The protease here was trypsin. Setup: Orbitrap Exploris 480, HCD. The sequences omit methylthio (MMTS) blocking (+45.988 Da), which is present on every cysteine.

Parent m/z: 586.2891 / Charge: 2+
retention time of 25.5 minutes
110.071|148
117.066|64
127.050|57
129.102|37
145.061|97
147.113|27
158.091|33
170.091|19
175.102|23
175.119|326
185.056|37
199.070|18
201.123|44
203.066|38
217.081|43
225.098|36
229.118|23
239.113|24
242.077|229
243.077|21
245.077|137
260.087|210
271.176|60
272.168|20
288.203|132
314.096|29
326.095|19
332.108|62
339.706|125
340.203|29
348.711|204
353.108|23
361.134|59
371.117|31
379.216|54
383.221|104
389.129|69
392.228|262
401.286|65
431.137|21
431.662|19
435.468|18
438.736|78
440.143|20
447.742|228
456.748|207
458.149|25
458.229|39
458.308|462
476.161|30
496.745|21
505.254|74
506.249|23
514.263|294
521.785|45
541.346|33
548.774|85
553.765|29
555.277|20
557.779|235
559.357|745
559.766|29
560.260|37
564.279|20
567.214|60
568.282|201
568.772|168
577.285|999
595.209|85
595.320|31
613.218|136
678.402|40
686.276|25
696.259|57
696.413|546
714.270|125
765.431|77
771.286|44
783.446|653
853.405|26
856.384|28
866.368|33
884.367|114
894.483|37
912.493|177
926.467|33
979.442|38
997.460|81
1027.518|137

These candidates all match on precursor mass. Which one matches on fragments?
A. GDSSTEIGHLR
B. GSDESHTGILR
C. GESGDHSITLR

Answer: B (GSDESHTGILR).

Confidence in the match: very strong
Ions assigned: 110.071 Imm-H, 117.066 a(2), 127.050 b(2)-18, 145.061 b(2), 158.091 y(1)-17, 175.119 y(1), 185.056 int(SD-18), 199.070 int(ES-18), 203.066 int(SD), 217.081 int(ES), 225.098 int(SH), 239.113 int(HT), 242.077 b(3)-18, 245.077 int(DE), 260.087 b(3), 271.176 y(2)-17, 288.203 y(2), 314.096 int(SDE-18), 332.108 int(SDE), 339.706 y(6)-18^2, 348.711 y(6)^2, 361.134 a(4), 371.117 b(4)-18, 383.221 y(7)-18^2, 389.129 b(4), 392.228 y(7)^2, 401.286 y(3), 447.742 y(8)-18^2, 456.748 y(8)^2, 458.149 b(5)-18, 458.308 y(4), 476.161 b(5), 505.254 y(9)-18^2, 514.263 y(9)^2, 541.346 y(5)-18, 548.774 y(10)-18^2, 557.779 y(10)^2, 559.357 y(5), 577.285 precursor-18^2, 595.209 b(6)-18, 613.218 b(6), 678.402 y(6)-18, 686.276 a(7), 696.259 b(7)-18, 696.413 y(6), 714.270 b(7), 765.431 y(7)-18, 771.286 b(8), 783.446 y(7), 856.384 a(9), 866.368 b(9)-18, 884.367 b(9), 894.483 y(8)-18, 912.493 y(8), 979.442 b(10)-18, 997.460 b(10), 1027.518 y(9)